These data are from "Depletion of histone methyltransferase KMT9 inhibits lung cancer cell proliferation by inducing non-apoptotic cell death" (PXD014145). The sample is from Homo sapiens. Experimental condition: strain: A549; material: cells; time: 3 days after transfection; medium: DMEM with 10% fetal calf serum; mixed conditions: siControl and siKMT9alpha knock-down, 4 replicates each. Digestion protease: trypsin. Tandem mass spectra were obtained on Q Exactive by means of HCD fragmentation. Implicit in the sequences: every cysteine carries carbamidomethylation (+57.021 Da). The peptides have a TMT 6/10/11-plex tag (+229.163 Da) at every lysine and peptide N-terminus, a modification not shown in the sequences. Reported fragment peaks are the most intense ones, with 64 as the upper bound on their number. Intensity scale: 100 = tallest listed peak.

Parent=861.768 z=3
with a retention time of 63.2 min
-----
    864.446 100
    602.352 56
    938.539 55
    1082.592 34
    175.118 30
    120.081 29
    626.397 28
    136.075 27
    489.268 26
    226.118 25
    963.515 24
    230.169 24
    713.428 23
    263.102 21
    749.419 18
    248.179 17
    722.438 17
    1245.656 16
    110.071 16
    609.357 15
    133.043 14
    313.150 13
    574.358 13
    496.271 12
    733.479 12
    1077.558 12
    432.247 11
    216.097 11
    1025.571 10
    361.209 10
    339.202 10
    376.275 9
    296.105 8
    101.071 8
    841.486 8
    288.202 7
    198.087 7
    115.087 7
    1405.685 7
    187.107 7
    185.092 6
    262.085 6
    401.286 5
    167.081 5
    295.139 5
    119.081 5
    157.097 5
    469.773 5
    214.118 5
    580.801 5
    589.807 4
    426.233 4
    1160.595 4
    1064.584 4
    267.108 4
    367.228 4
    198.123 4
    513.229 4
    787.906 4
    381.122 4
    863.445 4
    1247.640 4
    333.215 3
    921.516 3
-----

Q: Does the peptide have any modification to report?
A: No modifications to list.

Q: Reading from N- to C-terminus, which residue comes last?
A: Arginine (R)

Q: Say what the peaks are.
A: y1 +R at 175.118 | y2 +I at 288.202 | y3 +L at 401.286 | y5 +PQ at 626.397 | y6 +S at 713.428 | y7 +Q at 841.486 | y8 +P at 938.539 | y8^2 at 469.773 | y9 +S at 1025.571 | y10 +G at 1082.592 | y11 +Y at 1245.656 | y12 +C at 1405.685 | b1 +M at 361.209 | b2 +A at 432.247 | b3 +G at 489.268 | b4 +I at 602.352 | b5 +F at 749.419 | b6 +D at 864.446 | b7 +V at 963.515 | b8 +N at 1077.558 | y8-NH3 at 921.516 | y10-H2O at 1064.584 | b9-H2O at 1160.595 | a1 at 333.215 | a4 at 574.358 | internal SP-CO at 157.097 | internal SP-H2O at 167.081 | internal SP at 185.092 | internal NT-H2O at 198.087 | internal PQ-CO at 198.123 | internal VN at 214.118 | internal NT at 216.097 | internal PQ at 226.118 | internal TC at 262.085 | internal FD at 263.102 | internal SPQ-H2O at 295.139 | internal SPQ at 313.150 | internal PQL at 339.202 | internal CYG at 381.122 | internal SPQL at 426.233 | Q immonium at 101.071 | F immonium at 120.081 | C(cam) immonium at 133.043 | Y immonium at 136.075 | intact tag at 230.169

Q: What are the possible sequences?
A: MAGIFDVNTCYGSPQSPQLIR
Confidence: confident, 99%